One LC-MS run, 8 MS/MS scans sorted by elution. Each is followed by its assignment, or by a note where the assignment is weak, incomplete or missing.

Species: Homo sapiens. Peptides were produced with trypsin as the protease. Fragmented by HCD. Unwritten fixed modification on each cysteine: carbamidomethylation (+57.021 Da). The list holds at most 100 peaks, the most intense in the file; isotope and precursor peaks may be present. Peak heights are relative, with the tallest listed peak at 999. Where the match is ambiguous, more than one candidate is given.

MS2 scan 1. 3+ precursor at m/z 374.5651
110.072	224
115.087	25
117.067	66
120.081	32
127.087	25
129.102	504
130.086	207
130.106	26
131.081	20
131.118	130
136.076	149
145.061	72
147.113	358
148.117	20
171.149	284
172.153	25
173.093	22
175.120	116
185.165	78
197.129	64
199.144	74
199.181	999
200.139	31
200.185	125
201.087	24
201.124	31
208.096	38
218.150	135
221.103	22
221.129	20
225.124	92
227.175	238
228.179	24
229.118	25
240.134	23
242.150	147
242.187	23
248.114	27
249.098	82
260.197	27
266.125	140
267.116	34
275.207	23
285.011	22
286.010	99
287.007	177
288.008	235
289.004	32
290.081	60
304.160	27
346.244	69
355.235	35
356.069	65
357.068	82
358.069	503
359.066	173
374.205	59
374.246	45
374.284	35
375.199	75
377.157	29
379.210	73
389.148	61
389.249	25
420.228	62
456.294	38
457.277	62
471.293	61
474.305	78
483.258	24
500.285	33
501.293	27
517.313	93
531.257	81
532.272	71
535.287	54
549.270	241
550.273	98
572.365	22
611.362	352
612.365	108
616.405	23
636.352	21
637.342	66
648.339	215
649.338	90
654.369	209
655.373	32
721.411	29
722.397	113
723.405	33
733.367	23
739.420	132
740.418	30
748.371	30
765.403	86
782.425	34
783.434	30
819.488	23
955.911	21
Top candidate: (carb)-ILIQHQKAK, 99%
Modifications: carbamylation on the N-terminus; Chemical formula: C50H88N16O13; Monoisotopic mass: 1120.6717 Da; Mass error: +1.6 ppm; Species: Homo sapiens
Peaks accounted for: 147.113 -> y1, 218.150 -> y2, 346.244 -> y3, 474.305 -> y4, 611.362 -> y5, 739.420 -> y6, 130.086 -> y1-NH3, 200.139 -> y2-H2O, 201.124 -> y2-NH3, 456.294 -> y4-H2O, 457.277 -> y4-NH3, 722.397 -> y6-NH3, 129.102 -> a1, 242.187 -> a2, 355.235 -> internal-LIQ, 379.210 -> internal-IQH, 110.072 -> immonium H, 130.106 -> a1 isotope, 148.117 -> y1 isotope, 612.365 -> y5 isotope, 723.405 -> y6-NH3 isotope, 740.418 -> y6 isotope

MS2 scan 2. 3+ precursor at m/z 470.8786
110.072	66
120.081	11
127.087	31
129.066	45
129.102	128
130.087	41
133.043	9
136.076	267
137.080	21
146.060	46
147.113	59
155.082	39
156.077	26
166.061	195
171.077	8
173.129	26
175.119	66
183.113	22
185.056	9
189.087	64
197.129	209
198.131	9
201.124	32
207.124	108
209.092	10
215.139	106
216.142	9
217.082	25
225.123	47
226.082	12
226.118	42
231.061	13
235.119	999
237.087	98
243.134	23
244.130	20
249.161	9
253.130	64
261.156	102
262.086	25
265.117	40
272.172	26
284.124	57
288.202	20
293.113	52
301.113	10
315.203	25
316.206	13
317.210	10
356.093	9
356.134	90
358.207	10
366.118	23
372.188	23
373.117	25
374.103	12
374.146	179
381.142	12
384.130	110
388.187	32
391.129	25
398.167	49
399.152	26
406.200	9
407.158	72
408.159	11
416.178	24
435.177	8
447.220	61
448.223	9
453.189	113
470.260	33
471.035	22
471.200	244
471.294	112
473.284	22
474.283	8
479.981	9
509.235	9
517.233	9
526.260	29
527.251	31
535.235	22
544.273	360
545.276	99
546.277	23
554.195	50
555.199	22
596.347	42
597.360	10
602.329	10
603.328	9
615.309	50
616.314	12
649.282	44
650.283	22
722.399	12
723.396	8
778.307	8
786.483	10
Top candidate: EIYENM(ox)APGENK, 99%
Modifications: oxidation on M6; Chemical formula: C59H91N15O23S; Monoisotopic mass: 1409.6133 Da; Mass error: +0.5 ppm; Species: Homo sapiens
Peaks accounted for: 147.113 -> y1, 261.156 -> y2, 447.220 -> y4, 544.273 -> y5, 615.309 -> y6, 243.134 -> b2, 406.200 -> b3, 535.235 -> b4, 649.282 -> b5, 129.102 -> y1-H2O, 130.087 -> y1-NH3, 244.130 -> y2-NH3, 372.188 -> y3-H2O, 526.260 -> y5-H2O, 527.251 -> y5-NH3, 225.123 -> b2-H2O, 388.187 -> b3-H2O, 517.233 -> b4-H2O, 778.307 -> b6-H2O, 215.139 -> a2, 226.118 -> internal-APG, 284.124 -> internal-PGE, 301.113 -> internal-GEN, 373.117 -> internal-ENM(ox)-H2O, 391.129 -> internal-ENM(ox), 398.167 -> internal-PGEN, 407.158 -> internal-YEN, 554.195 -> internal-YENM(ox), 136.076 -> immonium Y, 137.080 -> immonium Y isotope, 216.142 -> a2 isotope, 408.159 -> internal-YEN isotope, 448.223 -> y4 isotope, 545.276 -> y5 isotope, 546.277 -> y5 2nd isotope, 555.199 -> internal-YENM(ox) isotope, 616.314 -> y6 isotope, 650.283 -> b5 isotope

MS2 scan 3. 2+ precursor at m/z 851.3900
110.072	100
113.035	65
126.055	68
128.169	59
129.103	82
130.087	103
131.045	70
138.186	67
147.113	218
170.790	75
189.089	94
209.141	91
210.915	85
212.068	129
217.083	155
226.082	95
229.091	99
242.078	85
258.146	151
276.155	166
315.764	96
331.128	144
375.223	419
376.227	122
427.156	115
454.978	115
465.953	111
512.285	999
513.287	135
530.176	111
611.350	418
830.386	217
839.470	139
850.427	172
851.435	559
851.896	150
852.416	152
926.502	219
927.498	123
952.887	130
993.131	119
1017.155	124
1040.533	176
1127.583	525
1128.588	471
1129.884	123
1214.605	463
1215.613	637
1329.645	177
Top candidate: (carb)-SENNSSNSDIVHVEK, 99%
Modifications: carbamylation on the N-terminus; Chemical formula: C67H108N22O30; Monoisotopic mass: 1700.7602 Da; Mass error: +3.1 ppm; Species: Homo sapiens
Peaks accounted for: 147.113 -> y1, 276.155 -> y2, 375.223 -> y3, 512.285 -> y4, 611.350 -> y5, 839.470 -> y7, 926.502 -> y8, 1040.533 -> y9, 1127.583 -> y10, 1214.605 -> y11, 131.045 -> b1, 129.103 -> y1-H2O, 130.087 -> y1-NH3, 258.146 -> y2-H2O, 242.078 -> b2-H2O, 110.072 -> immonium H, 376.227 -> y3 isotope, 513.287 -> y4 isotope, 927.498 -> y8 isotope, 1128.588 -> y10 isotope, 1215.613 -> y11 isotope

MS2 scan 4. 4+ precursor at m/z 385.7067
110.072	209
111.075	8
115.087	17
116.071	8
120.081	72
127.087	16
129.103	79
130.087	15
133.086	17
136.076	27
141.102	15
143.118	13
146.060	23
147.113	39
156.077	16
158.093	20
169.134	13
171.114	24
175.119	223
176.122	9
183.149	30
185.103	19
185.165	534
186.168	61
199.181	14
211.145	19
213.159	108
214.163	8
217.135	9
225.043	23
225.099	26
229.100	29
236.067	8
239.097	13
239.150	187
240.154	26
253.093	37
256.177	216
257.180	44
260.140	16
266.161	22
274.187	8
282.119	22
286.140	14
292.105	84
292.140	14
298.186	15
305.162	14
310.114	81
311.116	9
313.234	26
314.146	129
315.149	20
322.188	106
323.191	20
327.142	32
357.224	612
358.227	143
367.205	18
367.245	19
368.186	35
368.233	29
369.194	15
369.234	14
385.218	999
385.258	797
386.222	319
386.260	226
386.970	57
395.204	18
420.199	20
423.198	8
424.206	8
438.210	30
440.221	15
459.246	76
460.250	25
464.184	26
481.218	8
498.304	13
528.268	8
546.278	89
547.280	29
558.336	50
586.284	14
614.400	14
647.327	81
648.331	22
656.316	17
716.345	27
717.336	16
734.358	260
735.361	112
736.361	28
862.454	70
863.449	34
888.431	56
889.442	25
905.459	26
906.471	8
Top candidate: (carb)-LVIGDHKSTSHFR, 99%
Modifications: carbamylation on the N-terminus; Chemical formula: C67H106N22O20; Monoisotopic mass: 1538.7954 Da; Mass error: +1.5 ppm; Species: Homo sapiens
Peaks accounted for: 175.119 -> y1, 322.188 -> y2, 459.246 -> y3, 546.278 -> y4, 647.327 -> y5, 734.358 -> y6, 862.454 -> y7, 586.284 -> y10²⁺, 158.093 -> y1-NH3, 305.162 -> y2-NH3, 528.268 -> y4-H2O, 716.345 -> y6-H2O, 717.336 -> y6-NH3, 129.103 -> a1, 286.140 -> internal-IGD, 310.114 -> internal-GDH, 423.198 -> internal-IGDH, 438.210 -> internal-GDHK, 110.072 -> immonium H, 120.081 -> immonium F, 111.075 -> immonium H isotope, 176.122 -> y1 isotope, 311.116 -> internal-GDH isotope, 323.191 -> y2 isotope, 460.250 -> y3 isotope, 547.280 -> y4 isotope, 648.331 -> y5 isotope, 735.361 -> y6 isotope, 736.361 -> y6 2nd isotope

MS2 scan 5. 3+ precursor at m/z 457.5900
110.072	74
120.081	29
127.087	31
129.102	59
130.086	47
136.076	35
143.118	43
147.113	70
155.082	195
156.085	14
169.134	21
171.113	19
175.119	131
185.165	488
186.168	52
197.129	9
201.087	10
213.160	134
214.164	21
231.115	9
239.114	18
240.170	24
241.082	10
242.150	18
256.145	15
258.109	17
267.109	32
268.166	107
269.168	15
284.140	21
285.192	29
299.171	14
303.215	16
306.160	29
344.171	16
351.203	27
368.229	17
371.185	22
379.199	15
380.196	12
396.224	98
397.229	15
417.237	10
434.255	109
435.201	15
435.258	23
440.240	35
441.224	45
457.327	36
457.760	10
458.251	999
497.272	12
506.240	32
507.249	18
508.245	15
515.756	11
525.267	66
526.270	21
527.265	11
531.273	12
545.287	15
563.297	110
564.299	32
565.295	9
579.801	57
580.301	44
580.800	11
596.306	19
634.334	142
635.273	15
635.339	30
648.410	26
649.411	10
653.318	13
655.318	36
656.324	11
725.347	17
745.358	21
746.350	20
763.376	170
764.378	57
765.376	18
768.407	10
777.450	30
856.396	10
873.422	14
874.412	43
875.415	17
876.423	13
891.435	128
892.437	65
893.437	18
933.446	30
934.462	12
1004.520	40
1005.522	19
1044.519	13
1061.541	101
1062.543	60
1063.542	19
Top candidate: LVPGLQEAEMRK, 90%
Modifications: none; Chemical formula: C59H103N17O18S; Monoisotopic mass: 1369.7388 Da; Mass error: +6.8 ppm; Species: Homo sapiens
Peaks accounted for: 147.113 -> y1, 303.215 -> y2, 434.255 -> y3, 563.297 -> y4, 634.334 -> y5, 763.376 -> y6, 891.435 -> y7, 1004.520 -> y8, 1061.541 -> y9, 531.273 -> y9²⁺, 579.801 -> y10²⁺, 213.160 -> b2, 129.102 -> y1-H2O, 130.086 -> y1-NH3, 545.287 -> y4-H2O, 746.350 -> y6-NH3, 873.422 -> y7-H2O, 874.412 -> y7-NH3, 1044.519 -> y9-NH3, 185.165 -> a2, 127.087 -> internal-PG-CO, 143.118 -> internal-GL-CO, 155.082 -> internal-PG, 169.134 -> internal-VP-CO, 171.113 -> internal-GL, 197.129 -> internal-VP, 201.087 -> internal-EA, 242.150 -> internal-LQ, 258.109 -> internal-QE, 268.166 -> internal-PGL, 299.171 -> internal-GLQ, 396.224 -> internal-PGLQ, 525.267 -> internal-PGLQE, 596.306 -> internal-PGLQEA, 156.085 -> internal-PG isotope, 186.168 -> a2 isotope, 214.164 -> b2 isotope, 269.168 -> internal-PGL isotope, 397.229 -> internal-PGLQ isotope, 435.258 -> y3 isotope, 526.270 -> internal-PGLQE isotope, 564.299 -> y4 isotope, 580.301 -> y10²⁺ isotope, 580.800 -> y10²⁺ 2nd isotope, 635.339 -> y5 isotope, 764.378 -> y6 isotope, 765.376 -> y6 2nd isotope, 875.415 -> y7-NH3 isotope, 876.423 -> y7-NH3 2nd isotope, 892.437 -> y7 isotope, 893.437 -> y7 2nd isotope, 1005.522 -> y8 isotope, 1062.543 -> y9 isotope, 1063.542 -> y9 2nd isotope

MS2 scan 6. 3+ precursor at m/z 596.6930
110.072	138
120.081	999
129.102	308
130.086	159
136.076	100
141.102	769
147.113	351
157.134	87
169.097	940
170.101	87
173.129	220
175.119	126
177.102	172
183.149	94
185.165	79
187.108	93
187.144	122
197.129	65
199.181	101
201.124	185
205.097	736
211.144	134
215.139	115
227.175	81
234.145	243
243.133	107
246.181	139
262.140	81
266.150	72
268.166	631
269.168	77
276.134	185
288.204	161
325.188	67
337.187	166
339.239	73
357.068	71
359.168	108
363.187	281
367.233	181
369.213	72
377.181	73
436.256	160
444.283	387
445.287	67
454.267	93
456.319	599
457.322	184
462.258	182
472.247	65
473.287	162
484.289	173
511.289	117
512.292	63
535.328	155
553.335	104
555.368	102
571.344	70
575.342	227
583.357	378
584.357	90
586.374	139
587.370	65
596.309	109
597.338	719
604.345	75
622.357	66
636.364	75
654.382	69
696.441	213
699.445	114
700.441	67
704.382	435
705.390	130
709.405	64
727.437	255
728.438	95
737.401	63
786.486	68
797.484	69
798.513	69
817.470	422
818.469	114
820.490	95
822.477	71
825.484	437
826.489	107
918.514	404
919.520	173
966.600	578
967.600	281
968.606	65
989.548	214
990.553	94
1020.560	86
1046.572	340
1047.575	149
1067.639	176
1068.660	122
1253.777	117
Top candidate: PAPAVVSVTPAVKDPLVK, 99%
Modifications: none; Chemical formula: C83H142N20O23; Monoisotopic mass: 1787.0557 Da; Mass error: +0.8 ppm; Species: Homo sapiens
Peaks accounted for: 147.113 -> y1, 246.181 -> y2, 456.319 -> y4, 571.344 -> y5, 699.445 -> y6, 798.513 -> y7, 966.600 -> y9, 1067.639 -> y10, 169.097 -> b2, 266.150 -> b3, 337.187 -> b4, 436.256 -> b5, 535.328 -> b6, 622.357 -> b7, 822.477 -> b9, 129.102 -> y1-H2O, 130.086 -> y1-NH3, 553.335 -> y5-H2O, 604.345 -> b7-H2O, 141.102 -> a2, 268.166 -> internal-PAV, 367.233 -> internal-PAVV, 369.213 -> internal-VTPA, 454.267 -> internal-KDPL, 511.289 -> internal-PAVKD, 170.101 -> b2 isotope, 269.168 -> internal-PAV isotope, 457.322 -> y4 isotope, 512.292 -> internal-PAVKD isotope, 967.600 -> y9 isotope, 968.606 -> y9 2nd isotope

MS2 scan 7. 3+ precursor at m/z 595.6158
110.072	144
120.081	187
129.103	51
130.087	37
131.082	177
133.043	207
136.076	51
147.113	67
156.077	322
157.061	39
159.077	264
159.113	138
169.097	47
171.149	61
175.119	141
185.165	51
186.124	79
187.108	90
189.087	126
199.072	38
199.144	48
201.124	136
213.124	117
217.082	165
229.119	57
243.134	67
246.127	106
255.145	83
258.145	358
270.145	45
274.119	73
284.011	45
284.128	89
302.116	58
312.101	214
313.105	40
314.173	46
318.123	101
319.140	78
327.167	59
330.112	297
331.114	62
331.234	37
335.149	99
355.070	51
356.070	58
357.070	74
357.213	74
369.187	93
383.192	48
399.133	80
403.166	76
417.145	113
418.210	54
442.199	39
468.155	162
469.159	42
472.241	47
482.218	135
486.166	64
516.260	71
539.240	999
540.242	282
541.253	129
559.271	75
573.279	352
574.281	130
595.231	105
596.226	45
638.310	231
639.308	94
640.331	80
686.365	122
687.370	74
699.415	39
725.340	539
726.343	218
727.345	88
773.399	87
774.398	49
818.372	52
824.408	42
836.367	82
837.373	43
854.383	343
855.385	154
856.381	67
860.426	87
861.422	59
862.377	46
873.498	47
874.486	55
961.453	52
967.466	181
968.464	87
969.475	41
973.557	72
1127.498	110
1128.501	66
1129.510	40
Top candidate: SAVVDSVCLESVGFCR, 99%
Modifications: only the fixed ones; Chemical formula: C74H121N21O26S2; Monoisotopic mass: 1783.8233 Da; Mass error: +1.3 ppm; Species: Homo sapiens
Peaks accounted for: 175.119 -> y1, 335.149 -> y2, 482.218 -> y3, 539.240 -> y4, 638.310 -> y5, 725.340 -> y6, 854.383 -> y7, 967.466 -> y8, 1127.498 -> y9, 159.077 -> b2, 258.145 -> b3, 357.213 -> b4, 472.241 -> b5, 559.271 -> b6, 818.372 -> b8, 318.123 -> y2-NH3, 836.367 -> y7-H2O, 640.331 -> b7-H2O, 131.082 -> a2, 159.113 -> internal-SV-CO, 169.097 -> internal-SV-H2O, 171.149 -> internal-VV-CO, 187.108 -> internal-SV, 189.087 -> internal-ES-CO, 199.072 -> internal-ES-H2O, 199.144 -> internal-VV, 217.082 -> internal-ES, 243.134 -> internal-LE, 314.173 -> internal-VVD, 403.166 -> internal-CLE, 120.081 -> immonium F, 133.043 -> immonium C(cam), 540.242 -> y4 isotope, 639.308 -> y5 isotope, 726.343 -> y6 isotope, 727.345 -> y6 2nd isotope, 837.373 -> y7-H2O isotope, 855.385 -> y7 isotope, 856.381 -> y7 2nd isotope, 968.464 -> y8 isotope, 969.475 -> y8 2nd isotope, 1128.501 -> y9 isotope, 1129.510 -> y9 2nd isotope

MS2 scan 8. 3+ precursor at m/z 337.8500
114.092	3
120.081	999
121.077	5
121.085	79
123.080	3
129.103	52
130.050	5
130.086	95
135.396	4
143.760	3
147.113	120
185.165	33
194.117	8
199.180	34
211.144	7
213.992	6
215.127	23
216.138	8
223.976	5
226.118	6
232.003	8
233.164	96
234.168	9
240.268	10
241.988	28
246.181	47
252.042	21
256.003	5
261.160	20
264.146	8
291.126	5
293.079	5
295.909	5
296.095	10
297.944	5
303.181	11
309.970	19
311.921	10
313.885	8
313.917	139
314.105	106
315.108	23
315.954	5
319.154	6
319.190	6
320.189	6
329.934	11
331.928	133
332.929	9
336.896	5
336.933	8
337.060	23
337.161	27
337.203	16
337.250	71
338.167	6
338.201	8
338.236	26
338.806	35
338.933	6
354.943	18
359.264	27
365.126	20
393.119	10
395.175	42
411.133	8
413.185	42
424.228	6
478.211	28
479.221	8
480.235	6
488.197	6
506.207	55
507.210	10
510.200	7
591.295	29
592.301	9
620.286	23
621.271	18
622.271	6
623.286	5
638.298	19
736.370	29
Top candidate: MLM(ox)NFLVK, 45%; alternatively M(ox)LMNFLVK, 30%
Peaks accounted for for the first candidate: 147.113 -> y1, 246.181 -> y2, 359.264 -> y3, 506.207 -> b4, 129.103 -> y1-H2O, 130.086 -> y1-NH3, 488.197 -> b4-H2O, 233.164 -> internal-FL-CO, 261.160 -> internal-FL, 120.081 -> immonium F, 121.085 -> immonium F isotope, 234.168 -> internal-FL-CO isotope, 507.210 -> b4 isotope